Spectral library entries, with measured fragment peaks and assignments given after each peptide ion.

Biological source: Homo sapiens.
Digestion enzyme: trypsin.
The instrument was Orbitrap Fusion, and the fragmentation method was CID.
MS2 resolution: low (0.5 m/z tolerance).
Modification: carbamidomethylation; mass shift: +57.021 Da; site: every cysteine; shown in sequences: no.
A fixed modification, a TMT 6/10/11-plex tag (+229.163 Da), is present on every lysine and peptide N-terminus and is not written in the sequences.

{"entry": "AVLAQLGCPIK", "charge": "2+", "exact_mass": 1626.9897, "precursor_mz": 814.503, "masses": [376.3, 400.3, 473.4, 513.4, 559.9, 584.4, 586.6, 612.4, 621.2, 630.2, 631.1, 660.1, 674.9, 684.3, 696.1, 712.5, 725.4, 731.5, 735.4, 736.9, 742.0, 746.3, 748.2, 757.1, 761.3, 769.3, 775.1, 779.2, 781.1, 781.8, 782.8, 784.0, 788.1, 790.2, 791.4, 793.4, 796.6, 797.9, 798.8, 800.1, 802.4, 803.3, 805.6, 825.5, 836.1, 842.5, 877.4, 880.5, 882.4, 889.2, 912.3, 916.4, 928.3, 953.7, 971.3, 984.9, 1002.9, 1033.0, 1034.5, 1042.3, 1115.3, 1134.1, 1228.5, 1252.4], "heights": [233, 127, 87, 136, 116, 128, 311, 88, 83, 117, 96, 195, 105, 91, 158, 234, 102, 242, 90, 242, 77, 87, 88, 80, 103, 115, 325, 297, 124, 130, 246, 96, 1000, 144, 164, 742, 327, 144, 184, 212, 146, 343, 255, 142, 79, 85, 79, 223, 87, 79, 88, 159, 95, 91, 87, 76, 193, 112, 175, 145, 134, 130, 102, 100], "annotation": ["y1", "b2", "", "b3", "", "b4", "y3", "", "", "", "", "", "", "", "", "b5", "", "", "", "", "", "y4", "", "", "", "", "", "", "", "", "", "", "", "", "", "", "", "", "", "", "", "y5", "p-H2O²⁺", "b6", "", "", "", "", "b7", "", "", "y6", "", "", "", "", "", "", "", "", "", "", "", ""]}
Assignment confidence: 99%